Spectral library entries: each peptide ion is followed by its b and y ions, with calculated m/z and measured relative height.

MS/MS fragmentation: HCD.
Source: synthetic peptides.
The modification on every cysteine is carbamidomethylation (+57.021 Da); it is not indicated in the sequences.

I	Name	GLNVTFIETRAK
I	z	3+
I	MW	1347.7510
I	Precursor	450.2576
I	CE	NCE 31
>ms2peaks
- (147.11,7) y1
- (171.11,46) b2
- (218.15,3) y2
- (238.15,3) y4++
- (285.16,22) b3
- (302.67,4) y5++
- (359.22,17) y6++
- (374.25,5) y3
- (384.22,2) b4
- (432.75,29) y7++
- (475.30,46) y4
- (483.27,63) y8++
- (485.27,1) b5
- (532.81,20) y9++
- (589.83,44) y10++
- (604.34,100) y5
- (632.34,1) b6
- (717.43,95) y6
- (864.49,66) y7
- (965.54,96) y8
- (975.51,2) b9

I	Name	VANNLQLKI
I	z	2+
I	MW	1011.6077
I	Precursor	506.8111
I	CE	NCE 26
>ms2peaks
- (132.10,15) y1
- (171.11,59) b2
- (260.20,44) y2
- (285.16,9) b3
- (307.72,1) y5++
- (364.74,1) y6++
- (373.28,18) y3
- (399.20,7) b4
- (421.76,11) y7++
- (441.26,6) b8++
- (457.28,10) y8++
- (501.34,20) y4
- (512.28,11) b5
- (614.42,17) y5
- (640.34,9) b6
- (728.47,21) y6
- (753.43,15) b7
- (842.51,100) y7
- (881.52,3) b8
- (913.55,56) y8

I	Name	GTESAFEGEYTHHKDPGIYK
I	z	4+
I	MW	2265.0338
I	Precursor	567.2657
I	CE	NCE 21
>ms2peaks
- (147.11,2) y1
- (159.08,38) b2
- (288.12,6) b3
- (289.17,1) y5++
- (310.18,1) y2
- (375.15,4) b4
- (446.19,3) b5
- (479.26,2) y8++
- (496.58,1) y12+++
- (515.59,14) y13+++
- (558.60,9) y14+++
- (577.33,12) y5
- (593.26,2) b6
- (598.31,2) y10++
- (607.62,31) y15+++
- (631.30,22) y16+++
- (660.31,66) y17+++
- (679.85,8) y11++
- (703.33,100) y18+++
- (744.37,4) y12++
- (772.88,26) y13++
- (837.40,14) y14++
- (910.93,7) y15++
- (946.45,2) y16++

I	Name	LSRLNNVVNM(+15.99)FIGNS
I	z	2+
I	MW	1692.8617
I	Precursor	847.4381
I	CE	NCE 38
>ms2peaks
- (106.05,4) y1
- (201.12,10) b2
- (220.09,20) y2
- (277.11,10) y3
- (357.22,21) b3
- (390.20,8) y4
- (399.24,22) b7++
- (448.77,14) b8++
- (505.79,21) b9++
- (579.31,56) b10++
- (584.35,18) b5
- (698.39,73) b6
- (797.46,100) b7
- (896.53,92) b8
- (1010.57,74) b9
- (1157.61,30) b10
- (1304.68,14) b11